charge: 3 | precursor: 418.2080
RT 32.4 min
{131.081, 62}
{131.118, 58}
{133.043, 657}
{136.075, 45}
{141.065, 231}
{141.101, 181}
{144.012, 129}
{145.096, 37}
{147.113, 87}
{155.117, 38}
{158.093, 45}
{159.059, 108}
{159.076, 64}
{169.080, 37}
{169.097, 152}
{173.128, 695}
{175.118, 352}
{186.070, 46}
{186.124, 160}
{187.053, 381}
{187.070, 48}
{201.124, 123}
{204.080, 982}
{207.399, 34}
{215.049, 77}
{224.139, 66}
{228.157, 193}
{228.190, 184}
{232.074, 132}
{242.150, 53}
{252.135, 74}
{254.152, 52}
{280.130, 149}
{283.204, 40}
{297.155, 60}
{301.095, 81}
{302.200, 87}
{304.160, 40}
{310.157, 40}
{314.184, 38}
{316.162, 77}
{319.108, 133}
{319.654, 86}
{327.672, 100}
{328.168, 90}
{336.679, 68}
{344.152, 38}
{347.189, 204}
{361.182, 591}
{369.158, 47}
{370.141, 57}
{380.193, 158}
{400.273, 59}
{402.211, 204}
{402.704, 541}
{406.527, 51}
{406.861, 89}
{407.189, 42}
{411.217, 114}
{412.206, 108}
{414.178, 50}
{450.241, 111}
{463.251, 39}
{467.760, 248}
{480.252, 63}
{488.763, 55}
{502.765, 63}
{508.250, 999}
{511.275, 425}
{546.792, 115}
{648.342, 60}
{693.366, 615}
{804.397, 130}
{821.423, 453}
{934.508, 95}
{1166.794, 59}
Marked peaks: [(175.118, "y1"), (304.160, "y2"), (361.182, "y3"), (508.250, "y4"), (693.366, "y5"), (347.189, "y5^2"), (821.423, "y6"), (411.217, "y6^2"), (934.508, "y7"), (467.760, "y7^2"), (511.275, "y8^2"), (546.792, "y9^2"), (232.074, "b2"), (319.108, "b3"), (158.093, "y1-NH3"), (344.152, "y3-NH3"), (804.397, "y6-NH3"), (402.211, "y6-H2O^2"), (402.704, "y6-NH3^2"), (502.765, "y8-NH3^2"), (301.095, "b3-H2O"), (414.178, "b4-H2O"), (133.043, "a1"), (204.080, "a2"), (412.206, "precursor-H2O^3"), (131.081, "AS-CO internal"), (141.065, "AS-H2O internal"), (159.076, "AS internal"), (173.128, "SL-CO internal"), (187.070, "GE internal"), (201.124, "SL internal"), (242.150, "LQ internal"), (314.184, "QK[Carbamidomethyl] internal")]
Candidate sequences:
#1 C[Carbamidomethyl]ASLQK[Carbamidomethyl]FGER: 45%
#2 C[Carbamidomethyl]ASIQK[Carbamidomethyl]FGER: 45%
Neutral mass: 1251.602 Da

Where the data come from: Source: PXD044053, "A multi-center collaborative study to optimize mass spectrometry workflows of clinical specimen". This one is from Homo sapiens. The protease here was trypsin. Fragmented by HCD.